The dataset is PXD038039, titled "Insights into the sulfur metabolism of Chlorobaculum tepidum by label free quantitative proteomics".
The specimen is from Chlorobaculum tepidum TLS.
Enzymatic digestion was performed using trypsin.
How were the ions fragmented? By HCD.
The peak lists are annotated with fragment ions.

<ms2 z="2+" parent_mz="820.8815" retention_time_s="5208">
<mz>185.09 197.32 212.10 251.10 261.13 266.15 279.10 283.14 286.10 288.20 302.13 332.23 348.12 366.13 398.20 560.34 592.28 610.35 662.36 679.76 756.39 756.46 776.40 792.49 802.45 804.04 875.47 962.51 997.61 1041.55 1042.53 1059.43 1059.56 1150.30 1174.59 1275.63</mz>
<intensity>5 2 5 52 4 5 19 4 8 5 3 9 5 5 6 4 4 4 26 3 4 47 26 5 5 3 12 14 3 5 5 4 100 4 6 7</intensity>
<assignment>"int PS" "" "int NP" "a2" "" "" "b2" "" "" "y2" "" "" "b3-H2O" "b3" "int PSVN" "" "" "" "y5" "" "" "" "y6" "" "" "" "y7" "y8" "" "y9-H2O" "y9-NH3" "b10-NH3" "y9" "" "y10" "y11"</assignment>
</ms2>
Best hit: DYSTDPSVNPNYIR
Match probability: 99%
PTMs: none | Molecular formula: C71H105N19O26 | Monoisotopic mass: 1639.7478 Da | Precursor mass error: +0.4 ppm | Source protein: Adenylylsulfate reductase, alpha subunit (apsA, Q8KE27) | Neutral mass: 1639.748 Da | Order not fixed by the main ion series: D1-Y2, P10-Y12, I13-R14